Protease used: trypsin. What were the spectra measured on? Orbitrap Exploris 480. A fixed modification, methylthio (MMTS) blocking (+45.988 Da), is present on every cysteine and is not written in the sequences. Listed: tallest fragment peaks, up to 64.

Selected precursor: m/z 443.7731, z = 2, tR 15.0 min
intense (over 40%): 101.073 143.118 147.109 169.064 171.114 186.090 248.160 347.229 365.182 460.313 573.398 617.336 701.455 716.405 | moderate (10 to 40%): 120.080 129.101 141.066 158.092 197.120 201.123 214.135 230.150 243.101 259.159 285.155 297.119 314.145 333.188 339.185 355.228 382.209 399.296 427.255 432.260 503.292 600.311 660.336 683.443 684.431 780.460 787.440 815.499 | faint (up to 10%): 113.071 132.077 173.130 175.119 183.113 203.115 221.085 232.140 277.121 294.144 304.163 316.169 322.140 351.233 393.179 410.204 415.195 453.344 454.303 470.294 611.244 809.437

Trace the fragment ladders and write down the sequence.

At charge 2+, a precursor m/z of 443.7731 gives a neutral mass of 885.532 Da.

Reading the y ions from the C-terminus, with water plus a proton (19.018) as the start:
y2 248.160: +229.142 = possibly K + T
y3 347.229: +99.069 = V
y4 460.313: +113.084 = L/I
y5 573.398: +113.085 = L/I
y6 701.455: +128.057 = Q
y7 815.499: +114.044 = N
Last y -> MH+ (whole peptide): 71.04 = A

b series | from N-terminus | start H+ (1.007):
b2 186.090: +185.083 = possibly A + N, or G + Q
b3 314.145: +128.055 = Q

These singly charged ions give only part of the sequence: ANQLLV<gap 229.142>. L = Leu or Ile.

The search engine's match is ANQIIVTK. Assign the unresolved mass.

- TK: calculated 229.143, observed 229.142
Calculated mass 885.528 Da; observed 885.532 Da.

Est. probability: 99%
Assigned peaks:
y1-H2O	129.101
a2	158.092
b2-NH3	169.064
internal VT-CO	173.130
internal VT-H2O	183.113
b2	186.090
internal VT	201.123
y2-H2O	230.150
y2	248.160
b3-NH3	297.119
b3	314.145
y3	347.229
y6 2+	351.233
b4-NH3	410.204
internal QIIV	454.303
y4	460.313
y5	573.398
y6-H2O	683.443
y6-NH3	684.431
y6	701.455
y7	815.499
Probable co-eluting peptide: VAVNAVTGR [z=2] - b2 171.114, y1 175.119, y2 232.140, y3 333.188, y4 432.260, y5 503.292, y6 617.336, y7 716.405, y8 787.440